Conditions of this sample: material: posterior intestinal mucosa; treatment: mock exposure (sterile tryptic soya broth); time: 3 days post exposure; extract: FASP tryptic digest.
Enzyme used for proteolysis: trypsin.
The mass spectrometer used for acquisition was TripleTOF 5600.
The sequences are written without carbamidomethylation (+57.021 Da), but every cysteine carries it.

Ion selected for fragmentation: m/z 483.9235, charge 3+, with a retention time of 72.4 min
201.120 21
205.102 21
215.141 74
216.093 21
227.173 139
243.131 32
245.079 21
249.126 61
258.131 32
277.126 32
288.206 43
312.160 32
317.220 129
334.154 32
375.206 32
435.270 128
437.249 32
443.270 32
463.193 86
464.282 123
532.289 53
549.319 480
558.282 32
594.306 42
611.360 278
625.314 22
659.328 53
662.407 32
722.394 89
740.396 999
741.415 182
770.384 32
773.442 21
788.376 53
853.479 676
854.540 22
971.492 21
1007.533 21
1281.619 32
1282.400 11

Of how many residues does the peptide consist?
12 residues in total.

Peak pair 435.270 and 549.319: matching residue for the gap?
The match is asparagine (N): gap 114.049, residue mass 114.043.

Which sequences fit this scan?
- LESLTDEINFLR [very strong, 99%]

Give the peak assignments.
y4 = 549.319 | y3 = 435.270 | a2 = 215.141 | b7 = 788.376 | b6 = 659.328 | y4-17 = 532.289 | y2 = 288.206 | b2 = 243.131 | b3-18 = 312.160 | internal INF = 375.206 | y5 = 662.407 | y6-18 = 773.442 | y8 = 1007.533

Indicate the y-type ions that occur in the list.
y2, y3, y4, y5 and y8.

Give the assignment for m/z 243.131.
Peak m/z 243.131 -> b2: the first 2 residues (LE), charge 1+.

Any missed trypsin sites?
No missed cleavages.